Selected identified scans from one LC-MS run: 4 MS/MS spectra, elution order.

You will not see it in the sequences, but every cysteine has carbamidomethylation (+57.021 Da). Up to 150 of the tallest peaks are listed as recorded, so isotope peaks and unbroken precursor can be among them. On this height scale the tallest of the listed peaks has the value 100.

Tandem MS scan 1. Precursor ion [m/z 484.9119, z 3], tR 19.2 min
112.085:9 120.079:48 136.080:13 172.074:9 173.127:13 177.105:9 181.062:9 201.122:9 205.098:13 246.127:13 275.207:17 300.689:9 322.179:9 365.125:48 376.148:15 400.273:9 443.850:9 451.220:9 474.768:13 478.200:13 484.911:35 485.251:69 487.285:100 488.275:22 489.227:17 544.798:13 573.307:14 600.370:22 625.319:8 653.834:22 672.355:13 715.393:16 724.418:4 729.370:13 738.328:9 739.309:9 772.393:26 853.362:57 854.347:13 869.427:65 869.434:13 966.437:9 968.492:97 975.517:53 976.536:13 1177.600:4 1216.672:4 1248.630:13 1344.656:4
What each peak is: y4+ (487.29) | b7+ (853.36) | y8+ (975.52) | F immonium (120.08) | b3+ (365.13) | p+++ (484.91) | y5+ (600.37) | y2+ (275.21) | y6+ (715.39) | PYD internal (376.15) | b2+ (205.10) | y9++ (544.80) | y10+ (1248.63) | a2+ (177.11) | y5++ (300.69) | b6+ (738.33) | b8+ (966.44)
Peptide candidates:
* FGCLPYDIPDKK (confidence 0.99)

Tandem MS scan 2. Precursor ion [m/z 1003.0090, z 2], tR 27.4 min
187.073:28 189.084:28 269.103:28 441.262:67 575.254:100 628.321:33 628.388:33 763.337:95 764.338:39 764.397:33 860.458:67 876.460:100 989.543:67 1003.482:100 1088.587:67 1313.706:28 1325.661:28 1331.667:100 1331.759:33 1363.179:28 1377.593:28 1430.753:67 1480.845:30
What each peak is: y9+ (876.46) | y13+ (1331.67) | y10+ (989.54) | y11+ (1088.59) | y14+ (1430.75) | b2+ (189.08)
Peptide candidates:
* STESGIVDQVLLTTNGDGAK (confidence 0.90)

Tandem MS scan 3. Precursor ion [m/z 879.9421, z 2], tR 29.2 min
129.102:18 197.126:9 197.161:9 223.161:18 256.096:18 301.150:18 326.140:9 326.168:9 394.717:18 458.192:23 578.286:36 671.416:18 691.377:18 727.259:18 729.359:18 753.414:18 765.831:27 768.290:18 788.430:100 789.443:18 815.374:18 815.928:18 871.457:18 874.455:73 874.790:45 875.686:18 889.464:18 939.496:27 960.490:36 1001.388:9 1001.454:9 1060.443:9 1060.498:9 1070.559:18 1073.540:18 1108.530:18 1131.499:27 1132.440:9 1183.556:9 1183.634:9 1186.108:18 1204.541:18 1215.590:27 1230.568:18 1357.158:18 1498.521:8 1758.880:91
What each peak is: p+ (1758.88) | y10+ (1131.50) | y7+ (815.37) | y11+ (1230.57) | y9+ (1060.44)
Peptide candidates:
* KSIISVANMGFFSSDR (confidence 0.90)

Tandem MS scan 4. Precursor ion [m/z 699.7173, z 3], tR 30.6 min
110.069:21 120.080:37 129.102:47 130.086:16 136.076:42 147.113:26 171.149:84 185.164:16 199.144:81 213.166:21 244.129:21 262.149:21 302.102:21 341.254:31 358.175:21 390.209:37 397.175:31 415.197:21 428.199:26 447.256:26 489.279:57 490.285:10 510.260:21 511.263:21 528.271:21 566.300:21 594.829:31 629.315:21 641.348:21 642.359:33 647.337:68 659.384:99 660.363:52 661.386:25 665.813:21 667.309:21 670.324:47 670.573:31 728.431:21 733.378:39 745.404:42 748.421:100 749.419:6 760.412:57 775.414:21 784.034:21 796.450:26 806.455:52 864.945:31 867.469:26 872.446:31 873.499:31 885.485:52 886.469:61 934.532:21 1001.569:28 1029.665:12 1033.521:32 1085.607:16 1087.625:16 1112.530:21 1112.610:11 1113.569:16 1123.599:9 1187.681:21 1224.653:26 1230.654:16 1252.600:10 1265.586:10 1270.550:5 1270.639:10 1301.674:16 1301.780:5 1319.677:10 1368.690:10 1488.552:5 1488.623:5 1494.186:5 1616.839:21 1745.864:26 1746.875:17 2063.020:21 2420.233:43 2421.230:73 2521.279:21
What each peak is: y6+ (647.34) | y7+ (760.41) | y1-H2O+ (129.10) | y12-H2O++ (642.36) | y8+ (873.50) | y16++ (864.95) | y9+ (1001.57) | y1+ (147.11) | b8+ (796.45) | b9+ (867.47) | b12+ (1224.65) | y2-NH3+ (244.13) | y6-H2O+ (629.32) | y1-NH3+ (130.09) | a2+ (185.16) | y11+ (1230.65) | y10-NH3+ (1112.61)
Peptide candidates:
* LVGVPCAVATQQILDGTLNK (confidence 0.90)
Probably co-isolated: EGDIIITETGTSAFGIVQSR [z=3] - y2+ (262.15) | y3+ (390.21) | y4+ (489.28) | b6+ (641.35) | y6+ (659.38) | y7+ (806.46)

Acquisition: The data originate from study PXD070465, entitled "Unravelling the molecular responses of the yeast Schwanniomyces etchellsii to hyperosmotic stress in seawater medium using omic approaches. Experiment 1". Sample details: organism: Schwanniomyces etchellsii; strain: CECT 11406; material: yeast cells. Enzyme used for proteolysis: trypsin. The data come from TripleTOF 6600+.